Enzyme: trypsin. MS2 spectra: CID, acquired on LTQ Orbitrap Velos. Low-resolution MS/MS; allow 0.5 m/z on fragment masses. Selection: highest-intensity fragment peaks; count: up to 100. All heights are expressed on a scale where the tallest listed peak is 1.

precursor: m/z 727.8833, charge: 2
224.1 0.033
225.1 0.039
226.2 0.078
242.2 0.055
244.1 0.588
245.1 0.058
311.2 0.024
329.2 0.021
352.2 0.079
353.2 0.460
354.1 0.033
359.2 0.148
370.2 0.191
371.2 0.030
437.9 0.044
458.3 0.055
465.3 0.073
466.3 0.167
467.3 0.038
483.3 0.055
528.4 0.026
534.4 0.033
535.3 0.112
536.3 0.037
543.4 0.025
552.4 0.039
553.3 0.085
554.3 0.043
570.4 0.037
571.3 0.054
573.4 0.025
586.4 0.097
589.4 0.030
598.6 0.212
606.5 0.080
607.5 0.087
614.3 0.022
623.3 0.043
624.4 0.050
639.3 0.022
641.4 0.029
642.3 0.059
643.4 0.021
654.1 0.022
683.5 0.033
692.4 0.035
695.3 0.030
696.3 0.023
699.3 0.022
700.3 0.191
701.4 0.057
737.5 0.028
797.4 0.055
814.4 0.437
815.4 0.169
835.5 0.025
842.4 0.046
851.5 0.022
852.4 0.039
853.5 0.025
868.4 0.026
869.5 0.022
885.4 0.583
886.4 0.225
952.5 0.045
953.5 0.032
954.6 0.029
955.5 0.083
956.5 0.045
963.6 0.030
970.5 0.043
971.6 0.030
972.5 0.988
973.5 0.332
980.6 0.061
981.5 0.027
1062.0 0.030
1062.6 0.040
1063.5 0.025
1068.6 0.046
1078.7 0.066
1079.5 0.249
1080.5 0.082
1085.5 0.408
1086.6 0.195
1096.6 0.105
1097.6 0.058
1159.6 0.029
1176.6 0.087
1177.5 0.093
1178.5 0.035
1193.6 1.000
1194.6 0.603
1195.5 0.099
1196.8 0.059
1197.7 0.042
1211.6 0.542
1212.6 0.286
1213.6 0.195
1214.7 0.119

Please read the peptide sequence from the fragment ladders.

The precursor sits at m/z 727.8833 with charge 2+, so the neutral mass is 1453.752 Da.

y series, reading in from the C-terminus, initial value water plus a proton (19.018):
y2 244.1: +225.1 = a gap (could be K/Q + P, in either order)
y3 359.2: +115.1 = D
y4 458.3: +99.1 = V
y5 586.4: +128.1 = K/Q
y6 700.3: +113.9 = N
y7 814.4: +114.1 = N
y8 885.4: +71.0 = A
y9 972.5: +87.1 = S
y10 1085.5: +113.0 = L/I
y11 1213.6: +128.1 = K/Q
The gap from the last y ion to the whole peptide (MH+) is 241.2, which corresponds to a gap (could be K/Q + L/I, in either order)

b ions in order from the N-terminus, measured from a proton (1.007):
b2 242.2: +241.2 = a gap (could be K/Q + L/I, in either order)
b3 370.2: +128.0 = K/Q
b4 483.3: +113.1 = L/I
b5 570.4: +87.1 = S
b6 641.4: +71.0 = A
b ion 1096.6: +455.2 = a gap (residues unknown)
b ion 1211.6: +115.0 = D
From the end of the b ladder to the whole peptide (MH+, less water): 225.1 = a gap (could be K/Q + P, in either order)

Sequence with mass gaps: (241.2 Da)(K/Q)LSANN(K/Q)VD(225.1 Da). Any L could be I.

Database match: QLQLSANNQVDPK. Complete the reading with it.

QL weighs 241.143, for the gap of 241.2.
PK weighs 225.148, for the gap of 225.1.
Total: 1453.753 Da calculated, 1453.752 Da from the precursor.

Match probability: 0.99
Interpreted peaks: 244.1 [y2+], 359.2 [y3+], 458.3 [y4+], 586.4 [y5+], 700.3 [y6+], 814.4 [y7+], 885.4 [y8+], 972.5 [y9+], 1085.5 [y10+], 1213.6 [y11+], 607.5 [y11++], 242.2 [b2+], 370.2 [b3+], 483.3 [b4+], 570.4 [b5+], 641.4 [b6+], 1096.6 [b10+], 1211.6 [b11+], 226.2 [y2-H2O+], 797.4 [y7-NH3+], 868.4 [y8-NH3+], 955.5 [y9-NH3+], 224.1 [b2-H2O+], 225.1 [b2-NH3+], 352.2 [b3-H2O+], 353.2 [b3-NH3+], 465.3 [b4-H2O+], 466.3 [b4-NH3+], 552.4 [b5-H2O+], 553.3 [b5-NH3+], 623.3 [b6-H2O+], 624.4 [b6-NH3+], 737.5 [b7-H2O+], 851.5 [b8-H2O+], 852.4 [b8-NH3+], 1079.5 [b10-NH3+], 1193.6 [b11-H2O+], 354.1 [b3-NH3+ M+1], 371.2 [b3+ M+1], 467.3 [b4-NH3+ M+1], 701.4 [y6+ M+1], 815.4 [y7+ M+1], 853.5 [b8-NH3+ M+1], 886.4 [y8+ M+1], 956.5 [y9-NH3+ M+1], 973.5 [y9+ M+1], 1080.5 [b10-NH3+ M+1], 1086.6 [y10+ M+1], 1097.6 [b10+ M+1], 1194.6 [b11-H2O+ M+1], 1212.6 [b11+ M+1], 1214.7 [y11+ M+1]